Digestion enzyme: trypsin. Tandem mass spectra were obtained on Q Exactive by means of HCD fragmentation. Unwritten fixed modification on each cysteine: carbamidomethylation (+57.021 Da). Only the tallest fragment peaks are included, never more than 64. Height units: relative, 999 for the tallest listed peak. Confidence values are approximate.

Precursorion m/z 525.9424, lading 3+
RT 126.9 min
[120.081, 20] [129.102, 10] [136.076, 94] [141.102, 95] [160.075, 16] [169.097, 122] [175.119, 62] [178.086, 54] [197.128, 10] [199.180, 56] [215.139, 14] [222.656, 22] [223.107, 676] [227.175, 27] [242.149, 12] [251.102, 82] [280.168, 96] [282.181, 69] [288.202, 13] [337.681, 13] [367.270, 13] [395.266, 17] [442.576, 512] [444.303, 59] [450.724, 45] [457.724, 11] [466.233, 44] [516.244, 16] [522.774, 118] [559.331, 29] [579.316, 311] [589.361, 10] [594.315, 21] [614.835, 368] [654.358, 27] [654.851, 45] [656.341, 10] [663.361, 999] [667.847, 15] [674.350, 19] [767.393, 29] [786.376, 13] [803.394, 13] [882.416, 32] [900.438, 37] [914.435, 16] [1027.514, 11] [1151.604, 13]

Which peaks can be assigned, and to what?
y1 175.119, y2 288.202, y3 444.303, y3²⁺ 222.656, y4 559.331, y4²⁺ 280.168, y5 674.350, y5²⁺ 337.681, y6 803.394, y7²⁺ 466.233, y8²⁺ 522.774, y9²⁺ 579.316, y10²⁺ 614.835, y11²⁺ 663.361, y11³⁺ 442.576, b2 251.102, y5-H2O 656.341, y6-NH3 786.376, y7-NH3 914.435, y7-NH3²⁺ 457.724, y8-NH3 1027.514, y11-H2O²⁺ 654.358, y11-NH3²⁺ 654.851, a2 223.107, internal-PA-CO 141.102, internal-PA 169.097, internal-LL-CO 199.180, internal-LL 227.175, internal-LQ 242.149, internal-PAL 282.181, internal-PALL 395.266, imm(Y) 136.076

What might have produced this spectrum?
* SYPALLQEDDRIR: confident